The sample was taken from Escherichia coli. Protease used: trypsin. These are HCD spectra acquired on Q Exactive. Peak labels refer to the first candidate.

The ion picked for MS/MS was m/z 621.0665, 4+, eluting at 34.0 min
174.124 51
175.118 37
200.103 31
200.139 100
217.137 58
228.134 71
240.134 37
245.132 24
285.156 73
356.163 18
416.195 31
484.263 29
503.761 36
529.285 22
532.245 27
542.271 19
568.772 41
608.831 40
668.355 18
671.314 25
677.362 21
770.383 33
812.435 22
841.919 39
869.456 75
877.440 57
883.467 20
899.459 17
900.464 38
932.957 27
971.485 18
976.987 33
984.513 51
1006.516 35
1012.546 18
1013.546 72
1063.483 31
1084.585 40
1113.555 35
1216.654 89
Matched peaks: 175.118 is y1+ +R, 484.263 is y4+ +AHT, 812.435 is y8+, 869.456 is y9+ +G, 1006.516 is y10+ +H, 503.761 is y10++, 1216.654 is y12+ +PL, 608.831 is y12++, 677.362 is y13++ +H, 841.919 is y16++ +AEE, 877.440 is y17++ +A, 976.987 is y19++ +AQ, 285.156 is b2+ +[Carbamidomethyl]-VQ, 416.195 is b3+ +M, 529.285 is b4+ +L, 668.355 is y13-H2O++, 932.957 is y18-NH3++, 200.103 is int(AQ), 217.137 is int(ML-CO), 245.132 is int(ML)
Shortlist: {"[Carbamidomethyl]-VQMLAQAAEEHPLHGGTGIAHTR": "weak, 40%", "VQM[Carbamidomethyl]LAQAAEEHPLHGGTGIAHTR": "very weak, 10%"}